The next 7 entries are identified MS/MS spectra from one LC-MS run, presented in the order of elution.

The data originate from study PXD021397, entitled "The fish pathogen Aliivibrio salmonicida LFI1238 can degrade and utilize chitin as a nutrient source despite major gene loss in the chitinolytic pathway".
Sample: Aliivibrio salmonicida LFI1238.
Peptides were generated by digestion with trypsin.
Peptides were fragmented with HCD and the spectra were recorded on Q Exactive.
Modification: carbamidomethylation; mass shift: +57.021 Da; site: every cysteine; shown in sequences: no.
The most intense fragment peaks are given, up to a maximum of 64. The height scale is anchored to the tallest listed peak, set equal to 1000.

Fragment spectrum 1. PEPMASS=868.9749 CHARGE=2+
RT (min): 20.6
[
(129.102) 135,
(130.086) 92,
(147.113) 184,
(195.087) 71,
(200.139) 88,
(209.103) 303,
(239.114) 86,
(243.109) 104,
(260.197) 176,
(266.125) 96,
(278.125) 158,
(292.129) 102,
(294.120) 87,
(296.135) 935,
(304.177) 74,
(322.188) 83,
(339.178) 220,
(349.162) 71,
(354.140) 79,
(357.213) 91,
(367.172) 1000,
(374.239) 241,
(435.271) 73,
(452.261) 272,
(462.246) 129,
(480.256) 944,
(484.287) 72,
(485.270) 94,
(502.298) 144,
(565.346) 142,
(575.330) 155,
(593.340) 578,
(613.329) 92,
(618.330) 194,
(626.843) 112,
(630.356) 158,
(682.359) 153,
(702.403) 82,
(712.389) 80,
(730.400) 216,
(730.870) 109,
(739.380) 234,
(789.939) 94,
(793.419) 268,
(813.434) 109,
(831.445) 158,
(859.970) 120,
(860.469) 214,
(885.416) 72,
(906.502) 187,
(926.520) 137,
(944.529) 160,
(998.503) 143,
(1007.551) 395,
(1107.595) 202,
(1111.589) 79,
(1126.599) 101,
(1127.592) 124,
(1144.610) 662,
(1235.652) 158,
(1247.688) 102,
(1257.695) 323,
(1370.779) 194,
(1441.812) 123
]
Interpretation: TGHALLHTLYQQNIK (prob. 99%)
Fragment matches: 129.102 (y1-H2O) | 130.086 (y1-NH3) | 147.113 (y1) | 195.087 (int(GH)) | 209.103 (int(HA)) | 239.114 (int(HT)) | 243.109 (int(QN)) | 260.197 (y2) | 266.125 (int(GHA)) | 278.125 (b3-H2O) | 292.129 (int(YQ)) | 296.135 (b3) | 322.188 (int(HAL)) | 339.178 (a4) | 349.162 (b4-H2O) | 357.213 (y3-NH3) | 367.172 (b4) | 374.239 (y3) | 435.271 (int(HALL)) | 452.261 (a5) | 462.246 (b5-H2O) | 480.256 (b5) | 484.287 (y4-H2O) | 485.270 (y4-NH3) | 502.298 (y4) | 565.346 (a6) | 575.330 (b6-H2O) | 593.340 (b6) | 613.329 (y5-NH3) | 618.330 (b11(2+)) | 630.356 (y5) | 682.359 (b12(2+)) | 702.403 (a7) | 712.389 (b7-H2O) | 730.400 (b7) | 730.870 (b13-NH3(2+)) | 739.380 (b13(2+)) | 789.939 (y13(2+)) | 793.419 (y6) | 813.434 (b8-H2O) | 831.445 (b8) | 859.970 (prec-H2O(2+)) | 860.469 (prec-NH3(2+)) | 906.502 (y7) | 926.520 (b9-H2O) | 944.529 (b9) | 1007.551 (y8) | 1107.595 (b10) | 1126.599 (y9-H2O) | 1127.592 (y9-NH3) | 1144.610 (y9) | 1235.652 (b11) | 1257.695 (y10) | 1370.779 (y11) | 1441.812 (y12)

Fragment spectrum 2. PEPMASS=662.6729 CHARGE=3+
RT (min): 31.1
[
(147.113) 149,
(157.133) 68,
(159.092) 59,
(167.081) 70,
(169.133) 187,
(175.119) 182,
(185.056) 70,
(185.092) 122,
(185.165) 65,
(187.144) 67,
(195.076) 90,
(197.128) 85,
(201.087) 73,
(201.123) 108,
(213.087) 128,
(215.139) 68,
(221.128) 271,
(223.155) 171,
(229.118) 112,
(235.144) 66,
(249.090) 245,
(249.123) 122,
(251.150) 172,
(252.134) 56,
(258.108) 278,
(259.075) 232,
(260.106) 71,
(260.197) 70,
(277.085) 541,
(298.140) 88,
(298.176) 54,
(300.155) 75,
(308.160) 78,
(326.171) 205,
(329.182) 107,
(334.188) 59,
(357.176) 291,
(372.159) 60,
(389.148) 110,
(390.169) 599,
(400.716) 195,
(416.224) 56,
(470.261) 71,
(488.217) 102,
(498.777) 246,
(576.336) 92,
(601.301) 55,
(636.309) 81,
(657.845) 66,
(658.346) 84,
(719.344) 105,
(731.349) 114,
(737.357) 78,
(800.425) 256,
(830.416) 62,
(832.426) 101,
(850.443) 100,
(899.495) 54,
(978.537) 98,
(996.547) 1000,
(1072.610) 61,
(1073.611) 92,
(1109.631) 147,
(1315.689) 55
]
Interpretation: M(ox)ELMGAEVIPVHSGSATLK (prob. 99%)
Fragment matches: 147.113 (y1) | 169.133 (int(PV-CO)) | 187.144 (int(TL-CO)) | 197.128 (int(PV)) | 201.087 (int(AE)) | 201.123 (int(EV-CO)) | 213.087 (b2-CH4SO) | 215.139 (int(TL)) | 229.118 (int(EV)) | 249.090 (a2) | 258.108 (int(GAE)) | 259.075 (b2-H2O) | 260.106 (int(MGA)) | 260.197 (y2) | 277.085 (b2) | 300.155 (int(AEV)) | 326.171 (b3-CH4SO) | 334.188 (int(PVH)) | 357.176 (int(GAEV)) | 372.159 (b3-H2O) | 389.148 (int(MGAE)) | 390.169 (b3) | 400.716 (y8(2+)) | 498.777 (y10(2+)) | 576.336 (y6) | 800.425 (y8) | 899.495 (y9) | 978.537 (y10-H2O) | 996.547 (y10) | 1109.631 (y11)

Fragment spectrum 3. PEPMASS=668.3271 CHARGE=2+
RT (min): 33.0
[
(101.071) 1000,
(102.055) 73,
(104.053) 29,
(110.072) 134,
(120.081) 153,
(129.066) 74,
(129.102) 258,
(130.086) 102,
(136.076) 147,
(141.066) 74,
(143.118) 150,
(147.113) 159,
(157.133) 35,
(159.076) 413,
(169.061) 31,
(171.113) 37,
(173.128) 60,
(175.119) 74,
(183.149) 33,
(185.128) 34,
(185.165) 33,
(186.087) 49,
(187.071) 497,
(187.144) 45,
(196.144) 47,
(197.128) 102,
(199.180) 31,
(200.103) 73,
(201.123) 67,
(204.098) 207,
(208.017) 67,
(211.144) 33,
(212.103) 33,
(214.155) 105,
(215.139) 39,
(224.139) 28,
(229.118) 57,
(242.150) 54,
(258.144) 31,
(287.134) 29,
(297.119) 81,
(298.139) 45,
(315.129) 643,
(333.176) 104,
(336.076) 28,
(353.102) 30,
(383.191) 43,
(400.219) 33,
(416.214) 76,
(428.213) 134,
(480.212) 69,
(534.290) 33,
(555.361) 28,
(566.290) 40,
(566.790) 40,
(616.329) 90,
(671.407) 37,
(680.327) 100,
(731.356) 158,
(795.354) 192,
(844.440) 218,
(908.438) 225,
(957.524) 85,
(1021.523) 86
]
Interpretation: DAQIIDSLM(ox)GEK (prob. 99%)
Fragment matches: 101.071 (imm. Q) | 102.055 (imm. E) | 104.053 (imm. M) | 129.102 (y1-H2O) | 130.086 (y1-NH3) | 147.113 (y1) | 159.076 (a2) | 169.061 (b2-H2O) | 173.128 (int(SL-CO)) | 187.071 (b2) | 200.103 (int(AQ)) | 201.123 (int(SL)) | 214.155 (int(QI-CO)) | 229.118 (int(ID)) | 242.150 (int(QI)) | 258.144 (y2-H2O) | 287.134 (a3) | 297.119 (b3-H2O) | 315.129 (b3) | 333.176 (y3) | 400.219 (a4) | 416.214 (y4-CH4SO) | 428.213 (b4) | 480.212 (y4) | 566.290 (y10-H2O(2+)) | 566.790 (y10-H2O(2+) 13C) | 616.329 (y6-CH4SO) | 680.327 (y6) | 731.356 (y7-CH4SO) | 795.354 (y7) | 844.440 (y8-CH4SO) | 908.438 (y8) | 957.524 (y9-CH4SO) | 1021.523 (y9)

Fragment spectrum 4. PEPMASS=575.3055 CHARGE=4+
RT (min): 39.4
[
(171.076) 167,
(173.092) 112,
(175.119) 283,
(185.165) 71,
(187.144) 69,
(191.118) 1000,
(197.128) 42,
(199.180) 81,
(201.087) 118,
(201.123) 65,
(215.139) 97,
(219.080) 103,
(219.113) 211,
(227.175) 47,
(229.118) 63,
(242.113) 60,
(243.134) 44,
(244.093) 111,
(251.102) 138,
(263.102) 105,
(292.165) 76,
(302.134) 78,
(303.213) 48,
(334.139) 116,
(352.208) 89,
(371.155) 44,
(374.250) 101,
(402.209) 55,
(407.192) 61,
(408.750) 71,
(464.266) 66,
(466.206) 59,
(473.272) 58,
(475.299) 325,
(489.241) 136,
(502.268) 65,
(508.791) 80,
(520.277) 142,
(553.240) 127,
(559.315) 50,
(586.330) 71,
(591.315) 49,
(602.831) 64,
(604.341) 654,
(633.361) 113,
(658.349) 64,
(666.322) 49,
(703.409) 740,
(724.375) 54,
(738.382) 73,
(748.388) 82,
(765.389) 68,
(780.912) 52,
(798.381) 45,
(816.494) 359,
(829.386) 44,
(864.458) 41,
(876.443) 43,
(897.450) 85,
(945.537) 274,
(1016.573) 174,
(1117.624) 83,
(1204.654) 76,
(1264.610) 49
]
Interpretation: AFDYKLIDQSTAEIVETAKR (prob. 99%)
Fragment matches: 173.092 (int(TA)) | 175.119 (y1) | 191.118 (a2) | 199.180 (int(LI-CO)) | 201.087 (int(AE)) | 201.123 (int(ID-CO)) | 215.139 (int(EI-CO)) | 219.113 (b2) | 227.175 (int(LI)) | 229.118 (int(ID)) | 243.134 (int(EI)) | 244.093 (int(DQ)) | 263.102 (int(FD)) | 292.165 (int(YK)) | 302.134 (int(TAE)) | 303.213 (y2) | 334.139 (b3) | 352.208 (y6(2+)) | 374.250 (y3) | 407.192 (int(DYK)) | 408.750 (y7(2+)) | 464.266 (y8-H2O(2+)) | 473.272 (y8(2+)) | 475.299 (y4) | 508.791 (y9(2+)) | 520.277 (int(DYKL)) | 559.315 (y10(2+)) | 586.330 (y5-H2O) | 602.831 (y11(2+)) | 604.341 (y5) | 658.349 (y12-NH3(2+)) | 703.409 (y6) | 724.375 (y13(2+)) | 738.382 (b6) | 780.912 (y14(2+)) | 816.494 (y7) | 945.537 (y8) | 1016.573 (y9) | 1117.624 (y10) | 1204.654 (y11) | 1264.610 (b11-H2O)

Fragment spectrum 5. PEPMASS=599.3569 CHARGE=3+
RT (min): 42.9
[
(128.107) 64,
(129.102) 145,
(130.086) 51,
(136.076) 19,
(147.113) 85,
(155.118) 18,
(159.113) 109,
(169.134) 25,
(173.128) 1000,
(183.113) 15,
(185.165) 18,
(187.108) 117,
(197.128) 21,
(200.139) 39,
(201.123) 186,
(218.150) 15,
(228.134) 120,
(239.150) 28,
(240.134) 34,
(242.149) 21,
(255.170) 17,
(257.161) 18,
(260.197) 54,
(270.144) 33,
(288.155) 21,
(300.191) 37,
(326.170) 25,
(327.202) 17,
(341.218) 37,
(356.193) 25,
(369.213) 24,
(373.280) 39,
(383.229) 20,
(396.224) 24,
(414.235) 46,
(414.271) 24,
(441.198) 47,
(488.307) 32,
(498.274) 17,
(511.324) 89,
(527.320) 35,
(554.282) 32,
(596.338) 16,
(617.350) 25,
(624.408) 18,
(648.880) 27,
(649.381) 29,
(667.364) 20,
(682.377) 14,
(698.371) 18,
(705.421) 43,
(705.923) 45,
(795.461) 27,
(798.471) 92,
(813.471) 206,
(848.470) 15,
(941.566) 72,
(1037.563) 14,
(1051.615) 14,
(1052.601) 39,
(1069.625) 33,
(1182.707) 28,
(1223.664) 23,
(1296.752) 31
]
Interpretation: TVSVINLQKPVEDLLK (prob. 99%)
Fragment matches: 129.102 (y1-H2O) | 130.086 (y1-NH3) | 147.113 (y1) | 159.113 (int(VS-CO)) | 169.134 (int(PV-CO)) | 173.128 (a2) | 183.113 (b2-H2O) | 187.108 (int(VS)) | 197.128 (int(PV)) | 200.139 (int(IN-CO)) | 201.123 (b2) | 228.134 (int(IN)) | 242.149 (int(LQ)) | 257.161 (int(QK)) | 260.197 (y2) | 270.144 (b3-H2O) | 288.155 (b3) | 300.191 (int(SVI)) | 326.170 (int(PVE)) | 327.202 (int(VIN)) | 341.218 (int(INL)) | 356.193 (int(NLQ)) | 369.213 (b4-H2O) | 373.280 (y3) | 414.235 (int(SVIN)) | 441.198 (int(PVED)) | 488.307 (y4) | 554.282 (int(PVEDL)) | 596.338 (b6-H2O) | 617.350 (y5) | 648.880 (y11(2+)) | 649.381 (y11(2+) 13C) | 667.364 (int(PVEDLL)) | 705.421 (y12(2+)) | 705.923 (y12(2+) 13C) | 795.461 (y7-H2O) | 798.471 (y14(2+)) | 813.471 (y7) | 941.566 (y8) | 1051.615 (y9-H2O) | 1052.601 (y9-NH3) | 1069.625 (y9) | 1182.707 (y10) | 1296.752 (y11)

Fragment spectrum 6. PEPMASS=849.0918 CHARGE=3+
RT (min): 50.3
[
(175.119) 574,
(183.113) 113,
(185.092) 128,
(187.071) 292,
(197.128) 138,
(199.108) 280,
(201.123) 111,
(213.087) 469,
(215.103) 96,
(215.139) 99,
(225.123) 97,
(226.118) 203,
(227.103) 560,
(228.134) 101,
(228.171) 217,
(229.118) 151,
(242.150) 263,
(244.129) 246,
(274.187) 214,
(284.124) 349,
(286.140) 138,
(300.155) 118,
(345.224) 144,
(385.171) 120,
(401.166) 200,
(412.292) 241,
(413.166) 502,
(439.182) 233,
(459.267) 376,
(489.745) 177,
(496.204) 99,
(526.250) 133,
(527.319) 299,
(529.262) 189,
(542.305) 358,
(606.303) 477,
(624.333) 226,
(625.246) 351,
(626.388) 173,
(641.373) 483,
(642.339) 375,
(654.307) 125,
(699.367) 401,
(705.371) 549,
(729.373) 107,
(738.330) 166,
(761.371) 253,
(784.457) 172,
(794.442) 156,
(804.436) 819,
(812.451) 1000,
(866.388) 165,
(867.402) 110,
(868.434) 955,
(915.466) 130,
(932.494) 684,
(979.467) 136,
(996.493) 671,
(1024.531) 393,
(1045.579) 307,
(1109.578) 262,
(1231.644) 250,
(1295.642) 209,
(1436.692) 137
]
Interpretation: ADVDKIGIPDPEGELQYVM(ox)NAVR (prob. 99%)
Fragment matches: 175.119 (y1) | 185.092 (int(PD-CO)) | 187.071 (b2) | 199.108 (int(PE-CO)) | 213.087 (int(PD)) | 215.103 (int(DV)) | 227.103 (int(PE)) | 242.150 (int(LQ)) | 244.129 (int(DK)) | 274.187 (y2) | 284.124 (int(PEG)) | 286.140 (b3) | 300.155 (int(GEL)) | 345.224 (y3) | 401.166 (b4) | 412.292 (int(KIGI)) | 413.166 (int(PEGE)) | 439.182 (int(PDPE)) | 459.267 (y4) | 496.204 (int(PDPEG)) | 526.250 (int(PEGEL)) | 529.262 (b5) | 542.305 (y5-CH4SO) | 606.303 (y5) | 624.333 (b6-H2O) | 625.246 (int(PDPEGE)) | 641.373 (y6-CH4SO) | 654.307 (int(PEGELQ)) | 699.367 (b7) | 705.371 (y6) | 729.373 (y13-CH4SO(2+)) | 761.371 (y13(2+)) | 784.457 (a8) | 794.442 (b8-H2O) | 804.436 (y7-CH4SO) | 812.451 (b8) | 868.434 (y7) | 932.494 (y8-CH4SO) | 979.467 (y8-NH3) | 996.493 (y8) | 1024.531 (b10) | 1045.579 (y9-CH4SO) | 1109.578 (y9) | 1231.644 (y11-CH4SO) | 1295.642 (y11) | 1436.692 (b14)

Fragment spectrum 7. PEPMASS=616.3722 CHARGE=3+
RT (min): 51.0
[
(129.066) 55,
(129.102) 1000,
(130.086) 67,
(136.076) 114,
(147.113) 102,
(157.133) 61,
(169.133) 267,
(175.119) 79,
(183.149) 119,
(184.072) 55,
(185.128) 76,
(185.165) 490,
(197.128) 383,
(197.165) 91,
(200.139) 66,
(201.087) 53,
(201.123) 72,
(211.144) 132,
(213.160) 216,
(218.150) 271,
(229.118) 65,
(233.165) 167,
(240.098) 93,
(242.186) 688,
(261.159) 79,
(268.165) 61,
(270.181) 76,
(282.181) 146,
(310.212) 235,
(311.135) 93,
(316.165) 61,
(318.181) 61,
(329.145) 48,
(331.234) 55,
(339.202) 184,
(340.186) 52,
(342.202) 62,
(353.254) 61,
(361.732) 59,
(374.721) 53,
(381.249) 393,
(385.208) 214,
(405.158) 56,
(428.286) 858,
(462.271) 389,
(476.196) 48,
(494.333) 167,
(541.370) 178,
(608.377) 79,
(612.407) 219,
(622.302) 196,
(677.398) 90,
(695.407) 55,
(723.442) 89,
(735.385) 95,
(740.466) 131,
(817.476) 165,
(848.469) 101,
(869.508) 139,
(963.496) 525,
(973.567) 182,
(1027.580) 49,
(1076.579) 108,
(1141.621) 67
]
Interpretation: IVPVIAINSAEQALPLAK (prob. 99%)
Fragment matches: 129.102 (y1-H2O) | 130.086 (y1-NH3) | 147.113 (y1) | 185.165 (a2) | 200.139 (y2-H2O) | 201.123 (y2-NH3) | 213.160 (b2) | 218.150 (y2) | 282.181 (int(ALP)) | 310.212 (b3) | 311.135 (int(AEQ-H2O)) | 329.145 (int(AEQ)) | 331.234 (y3) | 381.249 (int(PVIA)) | 428.286 (y4) | 494.333 (int(PVIAI)) | 541.370 (y5) | 608.377 (int(PVIAIN)) | 612.407 (y6) | 723.442 (y7-NH3) | 740.466 (y7) | 869.508 (y8) | 1027.580 (y10) | 1141.621 (y11)